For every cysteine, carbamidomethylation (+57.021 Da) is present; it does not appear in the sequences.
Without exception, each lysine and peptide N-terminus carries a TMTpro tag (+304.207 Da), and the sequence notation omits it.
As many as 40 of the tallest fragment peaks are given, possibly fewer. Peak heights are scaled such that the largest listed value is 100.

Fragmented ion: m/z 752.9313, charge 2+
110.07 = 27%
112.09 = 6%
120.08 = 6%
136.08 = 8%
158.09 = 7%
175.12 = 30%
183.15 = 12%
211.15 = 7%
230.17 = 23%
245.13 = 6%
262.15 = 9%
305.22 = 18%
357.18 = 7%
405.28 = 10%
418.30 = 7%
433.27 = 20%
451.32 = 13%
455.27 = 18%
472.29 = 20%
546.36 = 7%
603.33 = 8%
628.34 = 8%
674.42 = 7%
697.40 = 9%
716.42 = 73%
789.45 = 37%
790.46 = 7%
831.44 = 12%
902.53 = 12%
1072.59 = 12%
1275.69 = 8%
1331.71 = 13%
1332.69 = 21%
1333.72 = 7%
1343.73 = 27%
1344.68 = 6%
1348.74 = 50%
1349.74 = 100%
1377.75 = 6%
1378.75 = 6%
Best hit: QLQDLMPISR, 0.99
Chemical formula: C59[13C]7H114N16[15N]2O19S
Theoretical neutral mass: 1503.8404 Da
Explained intensity: 49%
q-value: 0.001
Observed mass: 1503.848 Da
Annotated peaks: 112.09 [R-NH3 immonium] | 158.09 [y1-NH3] | 175.12 [y1] | 183.15 [internal-PI-CO] | 211.15 [internal-PI] | 245.13 [y2-NH3] | 262.15 [y2] | 305.22 [cleaved tag] | 357.18 [internal-LQD] | 405.28 [a1] | 433.27 [b1] | 455.27 [y4-NH3] | 472.29 [y4] | 546.36 [b2] | 603.33 [y5] | 674.42 [b3] | 716.42 [y6] | 789.45 [b4] | 831.44 [y7] | 902.53 [b5] | 1072.59 [y9]

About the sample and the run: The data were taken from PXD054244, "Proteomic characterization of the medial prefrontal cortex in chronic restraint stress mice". The material is from Mus musculus. Experimental condition: material: medial prefrontal cortex. Proteins were proteolysed with trypsin. Spectra from Orbitrap Fusion Lumos.